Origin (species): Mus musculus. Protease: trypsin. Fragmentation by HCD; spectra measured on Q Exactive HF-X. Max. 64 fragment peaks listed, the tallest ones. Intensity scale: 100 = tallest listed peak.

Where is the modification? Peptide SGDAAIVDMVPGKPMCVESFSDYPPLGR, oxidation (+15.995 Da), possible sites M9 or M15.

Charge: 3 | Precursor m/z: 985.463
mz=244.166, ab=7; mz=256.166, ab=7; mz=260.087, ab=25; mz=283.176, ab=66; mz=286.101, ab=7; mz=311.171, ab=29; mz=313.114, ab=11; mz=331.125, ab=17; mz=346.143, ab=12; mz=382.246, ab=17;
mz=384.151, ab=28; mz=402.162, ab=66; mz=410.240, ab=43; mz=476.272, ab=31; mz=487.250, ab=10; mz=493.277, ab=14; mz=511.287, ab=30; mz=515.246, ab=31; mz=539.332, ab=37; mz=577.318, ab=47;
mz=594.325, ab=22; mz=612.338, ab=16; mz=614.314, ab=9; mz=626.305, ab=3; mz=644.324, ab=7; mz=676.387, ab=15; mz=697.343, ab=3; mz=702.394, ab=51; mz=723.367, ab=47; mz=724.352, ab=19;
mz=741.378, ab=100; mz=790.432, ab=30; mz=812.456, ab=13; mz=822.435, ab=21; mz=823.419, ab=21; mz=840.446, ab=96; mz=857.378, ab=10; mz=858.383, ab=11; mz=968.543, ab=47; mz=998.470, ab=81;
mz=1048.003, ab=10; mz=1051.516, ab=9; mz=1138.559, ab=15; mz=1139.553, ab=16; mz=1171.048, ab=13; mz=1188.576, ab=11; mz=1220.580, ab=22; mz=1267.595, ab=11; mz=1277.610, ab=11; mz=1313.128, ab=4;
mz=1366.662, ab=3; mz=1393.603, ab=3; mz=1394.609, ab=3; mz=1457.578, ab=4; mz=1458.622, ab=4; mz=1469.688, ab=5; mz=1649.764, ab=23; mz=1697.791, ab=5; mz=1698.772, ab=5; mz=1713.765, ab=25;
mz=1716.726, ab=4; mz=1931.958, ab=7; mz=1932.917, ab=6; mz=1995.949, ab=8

The answer is M15, corresponding to SGDAAIVDMVPGKPM(ox)CVESFSDYPPLGR. Take y15^2+ at 857.378, y18^2+ at 998.470 and y15 at 1713.765: this evidence fits M15 and not M9.

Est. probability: 0.99
Labelled peaks:
* 998.470 = y18^2+
* 283.176 = internal PGK
* 402.162 = b5
* 702.394 = y6
* 539.332 = y5
* 515.246 = b6
* 384.151 = b5-18
* 260.087 = b3
* 1713.765 = y15
* 1649.764 = y15-64
* 1220.580 = y22^2+
* 382.246 = internal VPGK
* 331.125 = b4
* 1139.553 = y10 iso1
* 1138.559 = y10
* 1171.048 = y21^2+
* 346.143 = internal VDM
* 1267.595 = y11
* 313.114 = b4-18
* 1188.576 = y22-64^2+
* 857.378 = y15^2+
* 487.250 = a6
* 1048.003 = y19^2+
* 614.314 = b7
* 1051.516 = y9
* 1995.949 = y18
* 256.166 = internal AAI
* 1469.688 = y13
* 1366.662 = y12